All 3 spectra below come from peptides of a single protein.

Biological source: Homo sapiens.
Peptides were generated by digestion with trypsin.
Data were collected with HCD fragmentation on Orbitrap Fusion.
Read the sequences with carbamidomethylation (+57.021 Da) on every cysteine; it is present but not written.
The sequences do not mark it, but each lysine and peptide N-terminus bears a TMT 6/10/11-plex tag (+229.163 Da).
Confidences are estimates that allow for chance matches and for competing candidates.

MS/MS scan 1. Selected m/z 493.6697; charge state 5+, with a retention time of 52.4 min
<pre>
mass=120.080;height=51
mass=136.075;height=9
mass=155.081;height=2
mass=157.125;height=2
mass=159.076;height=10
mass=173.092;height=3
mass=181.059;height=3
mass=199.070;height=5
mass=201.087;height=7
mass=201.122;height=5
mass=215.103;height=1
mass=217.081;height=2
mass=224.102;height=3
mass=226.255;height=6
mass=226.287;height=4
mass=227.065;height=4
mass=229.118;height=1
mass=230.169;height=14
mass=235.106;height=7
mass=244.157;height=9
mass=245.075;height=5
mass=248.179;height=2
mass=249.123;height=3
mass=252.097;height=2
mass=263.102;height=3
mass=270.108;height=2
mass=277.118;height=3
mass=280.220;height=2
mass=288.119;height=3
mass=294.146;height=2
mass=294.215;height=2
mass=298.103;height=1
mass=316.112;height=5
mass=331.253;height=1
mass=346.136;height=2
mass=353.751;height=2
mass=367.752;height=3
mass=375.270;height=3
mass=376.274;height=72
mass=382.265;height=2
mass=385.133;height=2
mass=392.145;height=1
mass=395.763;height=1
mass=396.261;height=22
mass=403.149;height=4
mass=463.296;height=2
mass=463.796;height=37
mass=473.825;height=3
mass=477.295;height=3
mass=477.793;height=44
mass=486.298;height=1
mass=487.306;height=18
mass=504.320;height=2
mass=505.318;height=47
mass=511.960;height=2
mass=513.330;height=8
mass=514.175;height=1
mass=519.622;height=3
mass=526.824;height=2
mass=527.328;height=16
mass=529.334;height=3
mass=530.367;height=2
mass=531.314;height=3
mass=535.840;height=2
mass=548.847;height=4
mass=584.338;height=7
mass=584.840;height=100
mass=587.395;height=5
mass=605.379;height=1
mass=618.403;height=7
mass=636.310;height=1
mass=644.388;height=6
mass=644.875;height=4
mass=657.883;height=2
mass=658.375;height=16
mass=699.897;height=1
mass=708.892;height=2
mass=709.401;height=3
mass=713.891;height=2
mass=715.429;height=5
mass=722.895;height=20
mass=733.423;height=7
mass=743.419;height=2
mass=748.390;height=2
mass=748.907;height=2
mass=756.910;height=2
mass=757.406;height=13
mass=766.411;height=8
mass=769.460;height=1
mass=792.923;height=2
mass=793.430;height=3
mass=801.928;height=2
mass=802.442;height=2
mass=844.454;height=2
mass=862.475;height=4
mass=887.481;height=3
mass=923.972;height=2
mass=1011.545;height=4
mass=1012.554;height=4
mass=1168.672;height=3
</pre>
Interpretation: KFGYVDFESAEDLEK (high)
Annotation: {"Imm-F": 120.080, "Imm-Y": 136.075, "internal SA": 159.076, "internal AE-CO": 173.092, "internal ES-H2O": 199.070, "internal AE": 201.087, "internal DL-CO": 201.122, "internal VD": 215.103, "internal ES": 217.081, "internal ED-H2O": 227.065, "internal DL": 229.118, "cleaved tag": 230.169, "internal DF-CO": 235.106, "y2-H2O++": 244.157, "internal ED": 245.075, "internal FE-CO": 249.123, "internal DF": 263.102, "internal ESA-H2O": 270.108, "internal FE": 277.118, "internal ESA": 288.119, "b1++": 294.215, "internal AED-H2O": 298.103, "internal AED": 316.112, "b2++": 367.752, "y1+": 376.274, "internal DFE": 392.145, "b3++": 396.261, "b4++": 477.793, "y2-H2O+": 487.306, "y2+": 505.318, "b5++": 527.328, "b6++": 584.840, "y3+": 618.403, "b7++": 658.375, "b8-H2O++": 713.891, "b8++": 722.895, "y4+": 733.423, "b9-H2O++": 757.406, "b9++": 766.411, "b10-H2O++": 792.923, "b10-H2O++ 13C": 793.430, "b10++": 801.928, "y5-H2O+": 844.454, "y5+": 862.475, "b12++": 923.972, "b6+": 1168.672}

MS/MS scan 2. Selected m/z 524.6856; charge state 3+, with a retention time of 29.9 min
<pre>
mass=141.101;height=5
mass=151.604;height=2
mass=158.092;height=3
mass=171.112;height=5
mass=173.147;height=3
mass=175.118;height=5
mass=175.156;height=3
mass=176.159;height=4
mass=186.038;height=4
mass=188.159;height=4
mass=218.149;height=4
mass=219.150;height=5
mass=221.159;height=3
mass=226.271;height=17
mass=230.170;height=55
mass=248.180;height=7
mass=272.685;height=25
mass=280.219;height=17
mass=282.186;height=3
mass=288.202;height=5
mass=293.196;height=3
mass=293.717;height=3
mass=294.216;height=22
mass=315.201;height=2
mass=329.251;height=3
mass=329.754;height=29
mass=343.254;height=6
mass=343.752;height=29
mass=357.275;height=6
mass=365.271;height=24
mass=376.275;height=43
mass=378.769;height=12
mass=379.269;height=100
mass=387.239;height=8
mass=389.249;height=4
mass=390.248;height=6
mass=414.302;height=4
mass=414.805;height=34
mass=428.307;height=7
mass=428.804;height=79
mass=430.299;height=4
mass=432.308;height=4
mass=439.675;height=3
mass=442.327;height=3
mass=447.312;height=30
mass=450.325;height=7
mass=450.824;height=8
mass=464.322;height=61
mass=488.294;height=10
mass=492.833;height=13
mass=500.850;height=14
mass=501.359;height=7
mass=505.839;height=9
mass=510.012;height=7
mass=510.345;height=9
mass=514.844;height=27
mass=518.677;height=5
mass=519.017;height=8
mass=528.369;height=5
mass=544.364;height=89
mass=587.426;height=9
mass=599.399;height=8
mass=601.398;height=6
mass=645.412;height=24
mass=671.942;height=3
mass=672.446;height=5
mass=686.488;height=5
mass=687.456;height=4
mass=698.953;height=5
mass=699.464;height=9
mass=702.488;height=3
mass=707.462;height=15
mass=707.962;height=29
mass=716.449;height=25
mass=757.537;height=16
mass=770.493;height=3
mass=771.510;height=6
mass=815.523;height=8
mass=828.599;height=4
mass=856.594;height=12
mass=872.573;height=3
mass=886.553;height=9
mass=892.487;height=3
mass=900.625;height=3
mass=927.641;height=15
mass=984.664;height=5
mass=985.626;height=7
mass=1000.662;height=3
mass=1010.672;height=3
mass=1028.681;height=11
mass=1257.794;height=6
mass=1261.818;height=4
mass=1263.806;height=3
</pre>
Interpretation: KVAVATPAK (high)
Annotation: {"internal VA": 171.112, "cleaved tag": 230.170, "y3++": 272.685, "b1++": 294.216, "b2++": 343.752, "y1+": 376.275, "b3++": 379.269, "b4++": 428.804, "y2+": 447.312, "b5++": 464.322, "b6-H2O++": 505.839, "b6++": 514.844, "precursor-H2O+++": 518.677, "y3+": 544.364, "b1+": 587.426, "y4+": 645.412, "b2+": 686.488, "y5+": 716.449, "b3+": 757.537, "y6+": 815.523, "b4+": 856.594, "y7+": 886.553, "b5+": 927.641, "y8+": 985.626, "b6-H2O+": 1010.672, "b6+": 1028.681}

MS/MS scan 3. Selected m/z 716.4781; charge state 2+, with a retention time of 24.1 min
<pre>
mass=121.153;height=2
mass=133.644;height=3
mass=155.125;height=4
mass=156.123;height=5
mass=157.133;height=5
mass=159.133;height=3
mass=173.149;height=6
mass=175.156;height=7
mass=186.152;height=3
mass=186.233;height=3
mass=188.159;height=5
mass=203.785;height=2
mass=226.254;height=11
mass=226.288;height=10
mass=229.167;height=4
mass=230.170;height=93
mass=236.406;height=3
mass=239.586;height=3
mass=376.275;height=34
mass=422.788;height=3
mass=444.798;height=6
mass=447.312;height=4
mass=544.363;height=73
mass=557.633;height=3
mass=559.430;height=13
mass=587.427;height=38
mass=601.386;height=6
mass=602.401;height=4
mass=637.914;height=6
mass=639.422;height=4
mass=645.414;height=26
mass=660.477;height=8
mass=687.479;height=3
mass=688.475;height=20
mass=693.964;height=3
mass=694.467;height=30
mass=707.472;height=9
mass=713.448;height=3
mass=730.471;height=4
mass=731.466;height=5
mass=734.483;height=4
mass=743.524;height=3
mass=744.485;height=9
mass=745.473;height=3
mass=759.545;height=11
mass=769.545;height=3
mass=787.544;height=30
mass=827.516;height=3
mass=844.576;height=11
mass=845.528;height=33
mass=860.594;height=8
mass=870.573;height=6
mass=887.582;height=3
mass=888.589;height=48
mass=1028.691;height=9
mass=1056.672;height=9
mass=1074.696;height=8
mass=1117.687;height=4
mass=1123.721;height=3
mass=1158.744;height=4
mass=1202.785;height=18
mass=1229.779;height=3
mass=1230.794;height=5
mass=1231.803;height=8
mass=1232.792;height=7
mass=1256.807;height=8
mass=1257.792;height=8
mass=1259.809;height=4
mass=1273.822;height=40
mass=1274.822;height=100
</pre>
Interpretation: KTVTPAK (high)
Annotation: {"cleaved tag": 230.170, "y1+": 376.275, "b4++": 444.798, "y2+": 447.312, "y3+": 544.363, "a1+": 559.430, "b1+": 587.427, "y4+": 645.414, "a2+": 660.477, "b2+": 688.475, "precursor-H2O++": 707.472, "y5+": 744.485, "a3+": 759.545, "b3+": 787.544, "y6-H2O+": 827.516, "y6+": 845.528, "a4+": 860.594, "b4-H2O+": 870.573, "b4+": 888.589, "a6+": 1028.691, "b6+": 1056.672}

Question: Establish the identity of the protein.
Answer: Nucleolin (NCL, P19338).

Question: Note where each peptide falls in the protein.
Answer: KVAVATPAK (71-79), KTVTPAK (96-102), KFGYVDFESAEDLEK (348-362).

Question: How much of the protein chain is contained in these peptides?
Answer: 31 of 710 residues covered (4%).